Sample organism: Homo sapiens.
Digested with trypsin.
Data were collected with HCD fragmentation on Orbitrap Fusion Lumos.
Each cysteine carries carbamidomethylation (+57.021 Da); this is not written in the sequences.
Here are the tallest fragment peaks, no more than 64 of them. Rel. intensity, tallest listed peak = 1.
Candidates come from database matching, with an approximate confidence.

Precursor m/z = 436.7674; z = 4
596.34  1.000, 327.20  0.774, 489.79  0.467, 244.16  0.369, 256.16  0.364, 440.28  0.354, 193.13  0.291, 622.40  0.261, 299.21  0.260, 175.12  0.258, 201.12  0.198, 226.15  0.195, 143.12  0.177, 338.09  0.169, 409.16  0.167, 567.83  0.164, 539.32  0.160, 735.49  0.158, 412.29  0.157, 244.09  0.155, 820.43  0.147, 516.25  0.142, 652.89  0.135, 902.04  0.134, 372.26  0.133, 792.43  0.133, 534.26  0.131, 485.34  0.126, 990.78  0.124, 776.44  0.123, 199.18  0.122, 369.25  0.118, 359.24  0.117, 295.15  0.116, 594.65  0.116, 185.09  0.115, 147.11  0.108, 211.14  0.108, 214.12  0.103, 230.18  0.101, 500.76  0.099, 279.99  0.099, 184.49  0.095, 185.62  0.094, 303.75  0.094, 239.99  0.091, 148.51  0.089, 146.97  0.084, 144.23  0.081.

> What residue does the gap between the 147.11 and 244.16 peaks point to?
Delta = 97.05; match: proline (P) (residue mass 97.05).

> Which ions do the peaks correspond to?
147.11 = y1+ +K | 244.16 = y2+ +P | 372.26 = y3+ +K | 485.34 = y4+ +I | 622.40 = y5+ +H | 735.49 = y6+ +I | 489.79 = y8++ +DQ | 539.32 = y9++ +V | 567.83 = y10++ +G | 596.34 = y11++ +G | 652.89 = y12++ +L | 256.16 = b3+ +LAA | 327.20 = b4+ +A | 440.28 = b5+ +I | 226.15 = y2-H2O+ | 299.21 = a4+ | 412.29 = a5+ | 214.12 = internal AAA | 244.09 = internal DQ

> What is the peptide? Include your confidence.
LAAAILGGVDQIHIKPK
Probability correct: 99%

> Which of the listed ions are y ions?
y1, y2, y3, y4, y5, y6, y8, y9, y10, y11 and y12.

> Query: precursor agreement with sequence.
Computed m/z 436.7674, giving -0.1 ppm error.

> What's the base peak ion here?
m/z 596.34, ion y11++, the last 11 residues (GGVDQIHIKPK), charge 2+.